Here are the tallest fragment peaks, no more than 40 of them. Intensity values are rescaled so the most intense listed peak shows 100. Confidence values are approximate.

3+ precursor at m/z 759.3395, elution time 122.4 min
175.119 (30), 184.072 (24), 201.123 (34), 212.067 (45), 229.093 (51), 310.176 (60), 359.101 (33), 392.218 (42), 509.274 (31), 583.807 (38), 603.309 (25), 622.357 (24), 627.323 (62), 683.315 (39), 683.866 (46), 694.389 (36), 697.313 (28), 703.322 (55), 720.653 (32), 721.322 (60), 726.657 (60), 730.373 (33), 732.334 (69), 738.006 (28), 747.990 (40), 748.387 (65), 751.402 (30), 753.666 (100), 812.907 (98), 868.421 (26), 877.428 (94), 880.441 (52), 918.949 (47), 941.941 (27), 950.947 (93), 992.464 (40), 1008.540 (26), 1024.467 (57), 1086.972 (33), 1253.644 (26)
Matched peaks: internal LS at 201.12, b2-NH3 at 212.07, b2 at 229.09, y2 at 310.18, b3-NH3 at 359.10, y4 at 509.27, y10^2 at 583.81, y5 at 622.36, y11^2 at 627.32, y17^3 at 683.32, y12^2 at 683.87, y18^3 at 721.32, precursor-CH4SO^3 at 738.01, y13^2 at 748.39, y6 at 751.40, precursor-NH3^3 at 753.67, y14^2 at 812.91, y15-H2O^2 at 868.42, y15^2 at 877.43, y7 at 880.44, y16-CH4SO^2 at 918.95, y16-H2O^2 at 941.94, y16^2 at 950.95, y17-CH4SO^2 at 992.46, y8 at 1008.54, y17^2 at 1024.47, y11 at 1253.64
Possible identities: {"NNM(+15.99)M(+15.99)EEELSSAKEELAQYK": "very high"}
Modifications: oxidation on M3 and oxidation on M4; Calculated mass: 2274.9984 Da; Precursor mass error: -0.8 ppm; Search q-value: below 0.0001; Source protein: Liprin-alpha, isoform E (Liprin-alpha, M9PCD4); Protein positions: 184-202; Precursor neutral mass: 2274.997 Da

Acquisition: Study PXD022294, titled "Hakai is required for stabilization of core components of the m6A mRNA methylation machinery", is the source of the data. Organism of origin: Drosophila melanogaster. Sample conditions: strain: S2R+; material: cells; genotype: control knockdown (lacZ dsRNA). Proteolysis was carried out with trypsin. Acquisition: HCD on Q Exactive Plus.